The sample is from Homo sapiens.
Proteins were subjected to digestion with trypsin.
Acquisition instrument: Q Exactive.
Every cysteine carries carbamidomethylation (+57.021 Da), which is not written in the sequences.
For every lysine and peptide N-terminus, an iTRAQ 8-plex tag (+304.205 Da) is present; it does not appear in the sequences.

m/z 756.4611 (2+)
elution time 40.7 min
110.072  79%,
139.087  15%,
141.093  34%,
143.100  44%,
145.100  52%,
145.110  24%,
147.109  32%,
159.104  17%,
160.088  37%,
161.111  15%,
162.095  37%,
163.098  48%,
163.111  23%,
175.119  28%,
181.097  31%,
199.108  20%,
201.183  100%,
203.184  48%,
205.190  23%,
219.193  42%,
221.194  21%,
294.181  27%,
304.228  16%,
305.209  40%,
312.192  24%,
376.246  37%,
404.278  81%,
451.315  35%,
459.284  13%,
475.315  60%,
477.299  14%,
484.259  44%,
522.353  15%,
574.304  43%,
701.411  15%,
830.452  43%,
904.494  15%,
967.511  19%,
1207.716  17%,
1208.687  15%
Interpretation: ATISALEAK
Est. probability: 70%
Next best: ATIAGGEKR picked at isotope +1 (confidence 5%)
The fragments do not clearly separate these candidates.
Neutral mass: 1510.908 Da
Ion assignments (best match):
110.072  79% = ?,
139.087  15% = ?,
141.093  34% = ?,
143.100  44% = ?,
145.100  52% = ?,
145.110  24% = ?,
147.109  32% = ?,
159.104  17% = ?,
160.088  37% = ?,
161.111  15% = ?,
162.095  37% = ?,
163.098  48% = ?,
163.111  23% = ?,
175.119  28% = ?,
181.097  31% = ?,
199.108  20% = ?,
201.183  100% = ?,
203.184  48% = ?,
205.190  23% = ?,
219.193  42% = ?,
221.194  21% = ?,
294.181  27% = ?,
304.228  16% = ?,
305.209  40% = ?,
312.192  24% = ?,
376.246  37% = b1+,
404.278  81% = ?,
451.315  35% = y1+,
459.284  13% = b2-H2O+,
475.315  60% = ?,
477.299  14% = b2+,
484.259  44% = ?,
522.353  15% = y2+,
574.304  43% = ?,
701.411  15% = ?,
830.452  43% = ?,
904.494  15% = ?,
967.511  19% = ?,
1207.716  17% = ?,
1208.687  15% = ?